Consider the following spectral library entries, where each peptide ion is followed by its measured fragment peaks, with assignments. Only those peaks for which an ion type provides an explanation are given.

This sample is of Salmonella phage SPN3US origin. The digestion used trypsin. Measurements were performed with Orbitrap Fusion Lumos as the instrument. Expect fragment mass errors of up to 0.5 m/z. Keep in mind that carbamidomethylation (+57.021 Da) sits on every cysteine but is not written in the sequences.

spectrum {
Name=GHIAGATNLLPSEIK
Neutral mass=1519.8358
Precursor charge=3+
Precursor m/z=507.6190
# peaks
129.16 / 943 y(1)-H2O
147.18 / 854 y(1)
195.11 / 827 b(2) or y(3)^2
242.26 / 488 y(2)-H2O
260.23 / 1240 y(2)
287.24 / 1711 y(5)^2
308.21 / 980 b(3)
352.76 / 916 b(8)-H2O^2
371.23 / 558 y(3)-H2O
379.21 / 1628 b(4)
389.20 / 702 y(3)
476.23 / 1061 y(4)
479.25 / 590 a(6)
555.24 / 555 y(5)-H2O
573.29 / 10000 y(5)
574.27 / 1471 y(5)+i
590.31 / 1044 b(7)-H2O
608.28 / 726 b(7)
631.37 / 578 b(13)^2
686.38 / 2256 y(6)
687.42 / 623 y(6)+i
704.29 / 1508 b(8)-H2O
722.33 / 3938 b(8)
723.30 / 721 b(8)+i
835.38 / 2363 b(9)
}
ID confidence: high